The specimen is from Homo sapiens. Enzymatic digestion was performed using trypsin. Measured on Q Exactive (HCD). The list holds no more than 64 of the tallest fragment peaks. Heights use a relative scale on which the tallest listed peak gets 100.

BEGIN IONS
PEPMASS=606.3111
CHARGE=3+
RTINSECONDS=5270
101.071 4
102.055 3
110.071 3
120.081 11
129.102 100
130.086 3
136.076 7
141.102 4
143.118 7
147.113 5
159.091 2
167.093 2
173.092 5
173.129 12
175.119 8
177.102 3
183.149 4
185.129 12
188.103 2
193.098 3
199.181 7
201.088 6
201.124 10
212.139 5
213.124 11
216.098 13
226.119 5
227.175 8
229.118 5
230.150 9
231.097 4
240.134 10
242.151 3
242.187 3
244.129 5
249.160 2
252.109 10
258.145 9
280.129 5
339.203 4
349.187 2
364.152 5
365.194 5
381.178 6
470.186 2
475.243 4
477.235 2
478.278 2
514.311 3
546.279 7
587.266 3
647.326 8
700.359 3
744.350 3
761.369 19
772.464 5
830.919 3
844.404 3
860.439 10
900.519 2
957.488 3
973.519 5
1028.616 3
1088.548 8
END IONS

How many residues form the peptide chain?
The peptide has 15 residues.

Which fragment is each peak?
m/z 175.119: y1
m/z 475.243: y3
m/z 546.279: y4
m/z 647.326: y5
m/z 761.369: y6
m/z 860.439: y7
m/z 973.519: y8
m/z 1088.548: y9
m/z 830.919: y14²⁺
m/z 258.145: b2
m/z 365.194: b6²⁺
m/z 844.404: b7
m/z 957.488: b8
m/z 744.350: y6-NH3
m/z 240.134: b2-H2O
m/z 339.203: b3-H2O
m/z 129.102: a1
m/z 230.150: a2
m/z 173.092: internal TA
m/z 173.129: internal TV-CO
m/z 188.103: internal NT-CO
m/z 201.124: internal TV
m/z 216.098: internal NT
m/z 229.118: internal VE
m/z 244.129: internal DK
m/z 102.055: imm. E
m/z 159.091: imm. W

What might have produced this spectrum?
[Carbamidomethyl]-VTVEDKDLVNTANWR
How sure: strong

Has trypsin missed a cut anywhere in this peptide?
1 in total, after K6.

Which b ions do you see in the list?
b2, b6, b7 and b8.